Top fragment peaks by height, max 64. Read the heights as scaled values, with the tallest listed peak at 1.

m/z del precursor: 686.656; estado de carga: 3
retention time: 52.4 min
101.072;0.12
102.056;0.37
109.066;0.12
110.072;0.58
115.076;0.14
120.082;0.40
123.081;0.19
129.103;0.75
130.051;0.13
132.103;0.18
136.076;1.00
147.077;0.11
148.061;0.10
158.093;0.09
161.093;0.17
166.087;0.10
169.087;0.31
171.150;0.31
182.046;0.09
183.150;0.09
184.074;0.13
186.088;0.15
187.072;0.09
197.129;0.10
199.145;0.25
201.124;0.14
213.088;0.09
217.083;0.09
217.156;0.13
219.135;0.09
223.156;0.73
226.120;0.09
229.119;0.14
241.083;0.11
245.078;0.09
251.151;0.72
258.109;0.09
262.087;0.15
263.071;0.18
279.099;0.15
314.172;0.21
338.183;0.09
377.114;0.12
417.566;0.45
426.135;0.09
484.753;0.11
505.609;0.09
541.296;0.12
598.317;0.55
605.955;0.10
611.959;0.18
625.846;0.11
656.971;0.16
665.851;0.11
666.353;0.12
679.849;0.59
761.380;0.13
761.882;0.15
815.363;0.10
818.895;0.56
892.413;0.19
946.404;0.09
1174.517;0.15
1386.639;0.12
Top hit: HISPDRVYINYYDM(ox)NAA (prob. 99%)
Theoretical neutral mass: 2056.9313 Da
Share of listed intensity explained: 51%
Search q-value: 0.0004
Source protein: Macrophage migration inhibitory factor (Mif, P34884)
Residues: 89-105
Residues the ladder does not order: H1-I2, P4-Y8
Annotated peaks:
101.072;0.12 <unassigned>
102.056;0.37 <unassigned>
109.066;0.12 <unassigned>
110.072;0.58 <Imm-H>
115.076;0.14 <unassigned>
120.082;0.40 <unassigned>
123.081;0.19 <unassigned>
129.103;0.75 <unassigned>
130.051;0.13 <unassigned>
132.103;0.18 <unassigned>
136.076;1.00 <Imm-Y>
147.077;0.11 <unassigned>
148.061;0.10 <unassigned>
158.093;0.09 <int(NA-CO)>
161.093;0.17 <y2>
166.087;0.10 <unassigned>
169.087;0.31 <unassigned>
171.150;0.31 <unassigned>
182.046;0.09 <unassigned>
183.150;0.09 <unassigned>
184.074;0.13 <unassigned>
186.088;0.15 <int(NA)>
187.072;0.09 <unassigned>
197.129;0.10 <unassigned>
199.145;0.25 <unassigned>
201.124;0.14 <int(IS)>
213.088;0.09 <int(PD)>
217.083;0.09 <unassigned>
217.156;0.13 <unassigned>
219.135;0.09 <unassigned>
223.156;0.73 <a2>
226.120;0.09 <unassigned>
229.119;0.14 <unassigned>
241.083;0.11 <unassigned>
245.078;0.09 <unassigned>
251.151;0.72 <b2>
258.109;0.09 <y3-NH3>
262.087;0.15 <int(M(ox)N)>
263.071;0.18 <int(DM(ox))>
279.099;0.15 <int(YD)>
314.172;0.21 <unassigned>
338.183;0.09 <b3>
377.114;0.12 <int(DM(ox)N)>
417.566;0.45 <unassigned>
426.135;0.09 <int(YDM(ox))>
484.753;0.11 <b8(2+)>
505.609;0.09 <unassigned>
541.296;0.12 <b9(2+)>
598.317;0.55 <b10(2+)>
605.955;0.10 <unassigned>
611.959;0.18 <unassigned>
625.846;0.11 <unassigned>
656.971;0.16 <unassigned>
665.851;0.11 <unassigned>
666.353;0.12 <unassigned>
679.849;0.59 <b11(2+)>
761.380;0.13 <b12(2+)>
761.882;0.15 <b12(2+) isotope>
815.363;0.10 <unassigned>
818.895;0.56 <b13(2+)>
892.413;0.19 <b14(2+)>
946.404;0.09 <unassigned>
1174.517;0.15 <unassigned>
1386.639;0.12 <unassigned>

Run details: Source species: Mus musculus. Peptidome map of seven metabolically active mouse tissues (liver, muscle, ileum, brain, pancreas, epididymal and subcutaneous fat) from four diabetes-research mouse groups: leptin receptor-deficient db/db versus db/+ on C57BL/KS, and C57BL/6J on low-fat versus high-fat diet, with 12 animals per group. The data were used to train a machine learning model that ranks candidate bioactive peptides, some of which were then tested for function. The sample: material: brain; strain: C57BL/KS; genotype: Lepr db/+; health: lean control; time: age 15 weeks. These are peptides measured without any protease digest. The technique used to fragment the peptides was HCD.